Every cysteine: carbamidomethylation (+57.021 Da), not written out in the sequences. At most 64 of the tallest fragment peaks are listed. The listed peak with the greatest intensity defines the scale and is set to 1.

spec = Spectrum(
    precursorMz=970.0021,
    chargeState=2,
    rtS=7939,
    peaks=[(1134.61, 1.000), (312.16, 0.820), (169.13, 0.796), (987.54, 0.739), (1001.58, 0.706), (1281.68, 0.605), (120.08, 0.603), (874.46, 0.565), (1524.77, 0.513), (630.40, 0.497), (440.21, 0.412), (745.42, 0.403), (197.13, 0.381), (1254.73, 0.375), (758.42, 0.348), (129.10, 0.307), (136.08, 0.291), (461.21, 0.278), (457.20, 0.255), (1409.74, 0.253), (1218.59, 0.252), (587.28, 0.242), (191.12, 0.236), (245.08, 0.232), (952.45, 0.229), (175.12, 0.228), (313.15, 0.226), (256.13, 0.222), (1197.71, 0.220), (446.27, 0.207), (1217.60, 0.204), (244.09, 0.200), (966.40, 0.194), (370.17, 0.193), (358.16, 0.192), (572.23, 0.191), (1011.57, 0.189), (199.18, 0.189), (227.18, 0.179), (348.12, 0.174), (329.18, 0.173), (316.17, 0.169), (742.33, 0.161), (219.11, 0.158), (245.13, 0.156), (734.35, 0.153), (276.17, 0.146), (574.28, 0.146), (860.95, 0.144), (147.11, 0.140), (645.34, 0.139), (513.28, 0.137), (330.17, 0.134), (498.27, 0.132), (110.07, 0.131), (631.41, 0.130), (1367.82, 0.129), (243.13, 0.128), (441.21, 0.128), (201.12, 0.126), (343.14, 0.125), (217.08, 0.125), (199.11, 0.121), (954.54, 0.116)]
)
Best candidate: AFPVDQFFLEDALAVTR
P(correct): 0.99
Runners-up: nothing close
Molecular formula: C91H135N21O26; Theoretical neutral mass: 1937.9887 Da; Precursor error: +0.5 ppm; Share of listed intensity explained: 47%; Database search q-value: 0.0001; Organism: Mus musculus; Observed mass: 1937.990 Da
Assignments: y1 175.12; y2 276.17; y4 446.27; y6 630.40; y7 745.42; y8 874.46; y9 987.54; y10 1134.61; y11 1281.68; y12 1409.74; y13 1524.77; y15^2 860.95; b2 219.11; b3 316.17; a2 191.12; int(PVD) 312.16; int(LED) 358.16; int(PVDQ) 440.21; int(PVDQF) 587.28; int(PVDQFF) 734.35; immonium F 120.08

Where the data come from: The sample was obtained from Mus musculus. The study asks how changes in global protein synthesis rates alter protein degradation and dilution rates in mammalian cells. It combines live-cell imaging and modelling with label-free proteomics of mouse fibroblasts (NIH/3T3) and mouse embryonic stem cells (CGR8) treated with cycloheximide or DMSO vehicle. Proteins were subjected to digestion with trypsin. How were the spectra acquired? On Orbitrap Exploris 480, using HCD.